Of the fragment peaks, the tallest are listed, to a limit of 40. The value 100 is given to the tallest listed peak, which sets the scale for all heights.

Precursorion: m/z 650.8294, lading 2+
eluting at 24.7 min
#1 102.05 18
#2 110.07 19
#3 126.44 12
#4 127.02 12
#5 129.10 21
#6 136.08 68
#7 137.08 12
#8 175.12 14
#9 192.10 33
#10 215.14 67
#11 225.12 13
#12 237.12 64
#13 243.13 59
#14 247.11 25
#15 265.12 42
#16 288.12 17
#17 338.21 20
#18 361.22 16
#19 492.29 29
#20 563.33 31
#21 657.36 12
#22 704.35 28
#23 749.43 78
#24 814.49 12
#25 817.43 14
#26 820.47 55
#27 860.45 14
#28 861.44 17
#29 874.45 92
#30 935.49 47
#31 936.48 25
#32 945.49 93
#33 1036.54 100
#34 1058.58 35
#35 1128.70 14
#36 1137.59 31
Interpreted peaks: immonium Y 136.08, y_1 175.12, a_2 237.12, b_2-H2O 247.11, b_2 265.12, internal-TDA 288.12, y_4 492.29, y_5 563.33, y_7 749.43, y_8 820.47, y_9 935.49, y_10 1036.54, y_11 1137.59
Putative IDs:
1) YTTDAVSAGIFR: confident, 99%
Molecular formula: C58H89N15O19; Bonds covered: 8 of 11
Likely also present: EIIAGIEEEGLK/2 at m/z 650.85, with b_2 243.13, y_6 704.35, y_7 817.43, y_8 874.45, y_9 945.49

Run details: The sample was taken from Eubacterium maltosivorans. Sample details: material: cells; medium: basal medium with 2.5 g/L peptone and 2.5 g/L yeast extract; treatment: carnitine; dose: 20 mM; time: late exponential phase. enzyme=trypsin. Instrument = Orbitrap Exploris 480; fragmentation = HCD.